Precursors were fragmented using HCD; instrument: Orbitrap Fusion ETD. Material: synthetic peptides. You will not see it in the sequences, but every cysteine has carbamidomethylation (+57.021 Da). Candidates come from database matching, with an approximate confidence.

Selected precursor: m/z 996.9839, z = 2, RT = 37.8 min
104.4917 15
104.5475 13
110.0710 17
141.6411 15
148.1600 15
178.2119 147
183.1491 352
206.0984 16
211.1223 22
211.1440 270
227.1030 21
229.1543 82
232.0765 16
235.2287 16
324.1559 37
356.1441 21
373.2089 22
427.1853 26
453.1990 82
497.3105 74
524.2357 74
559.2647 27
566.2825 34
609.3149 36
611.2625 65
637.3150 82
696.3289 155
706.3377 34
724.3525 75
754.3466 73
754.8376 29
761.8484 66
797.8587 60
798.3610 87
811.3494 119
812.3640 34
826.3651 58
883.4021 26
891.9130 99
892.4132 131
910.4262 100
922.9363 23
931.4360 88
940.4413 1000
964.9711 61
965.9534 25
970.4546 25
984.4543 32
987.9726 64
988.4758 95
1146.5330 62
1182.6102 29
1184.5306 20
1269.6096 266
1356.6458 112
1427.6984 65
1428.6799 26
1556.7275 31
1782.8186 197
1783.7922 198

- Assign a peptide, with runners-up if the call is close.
  LPPEEASPYVVDHGESGPL
Match probability: 0.99
Other candidates: none

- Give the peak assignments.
  - y2+, 229.15
- y4+, 373.21
- y6+, 559.26
- y7+, 696.33
- y8+, 811.35
- y9+, 910.43
- y12+, 1269.61
- y13+, 1356.65
- y14+, 1427.70
- y15+, 1556.73
- y17+, 1782.82
- y17++, 891.91
- y18++, 940.44
- b2+, 211.14
- b5+, 566.28
- b6+, 637.32
- b7+, 724.35
- b9+, 984.45
- b11+, 1182.61
- b18++, 931.44
- y9-H2O+, 892.41
- b7-H2O+, 706.34
- a2+, 183.15
- precursor-H2O++, 987.97
- precursor-NH3++, 988.48
- int PE, 227.10
- int PPE, 324.16
- int PEE, 356.14
- int PEEA, 427.19
- int PPEE, 453.20
- int PPEEA, 524.24
- int PPEEAS, 611.26
- H immonium, 110.07
- y8+ isotope, 812.36
- y14+ isotope, 1428.68

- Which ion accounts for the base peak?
  The ion y18++ accounts for m/z 940.4413: the last 18 residues (PPEEASPYVVDHGESGPL), charge 2+.

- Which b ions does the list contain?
  b2, b5, b6, b7, b9, b11 and b18.

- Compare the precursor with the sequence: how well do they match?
  Theoretical m/z 996.9811; mass error +2.8 ppm.